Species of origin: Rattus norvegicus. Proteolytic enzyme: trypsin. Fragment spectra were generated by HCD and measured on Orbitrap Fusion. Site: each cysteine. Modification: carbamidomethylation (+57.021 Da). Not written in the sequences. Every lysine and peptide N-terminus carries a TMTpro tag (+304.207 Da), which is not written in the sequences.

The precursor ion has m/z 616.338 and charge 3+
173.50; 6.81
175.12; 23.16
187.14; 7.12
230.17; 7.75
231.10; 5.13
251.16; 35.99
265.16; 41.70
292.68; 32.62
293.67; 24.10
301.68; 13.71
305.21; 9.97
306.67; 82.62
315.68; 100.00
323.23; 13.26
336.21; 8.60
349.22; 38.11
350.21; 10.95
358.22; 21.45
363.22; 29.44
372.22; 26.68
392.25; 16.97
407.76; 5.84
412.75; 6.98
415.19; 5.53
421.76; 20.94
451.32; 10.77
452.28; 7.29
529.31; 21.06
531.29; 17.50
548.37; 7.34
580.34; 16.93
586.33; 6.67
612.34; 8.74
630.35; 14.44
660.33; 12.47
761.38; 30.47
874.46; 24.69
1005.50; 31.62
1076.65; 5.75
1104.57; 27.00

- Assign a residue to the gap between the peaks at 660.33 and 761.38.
  The distance between the peaks is 101.05, which fits the residue mass of threonine (T), 101.05.

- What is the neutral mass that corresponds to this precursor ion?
  The calculation (m/z − 1.00728) × 3 returns 1845.992 Da.

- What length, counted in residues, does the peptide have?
  A total of 13 residues.

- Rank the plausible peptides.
  SHTIVMLTEVQER [0.99]

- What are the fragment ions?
  b3^2+ (315.68) | b3-H2O^2+ (306.67) | b2^2+ (265.16) | y8 (1005.50) | y6 (761.38) | b4-H2O^2+ (363.22) | y9 (1104.57) | b4^2+ (372.22) | y7 (874.46) | y1 (175.12) | b2 (529.31) | b5^2+ (421.76) | y4 (531.29) | b1 (392.25) | b3 (630.35) | y5 (660.33) | cleaved tag (305.21) | b3-H2O (612.34) | b5-H2O^2+ (412.75) | y3-NH3 (415.19) | internal TE (231.10)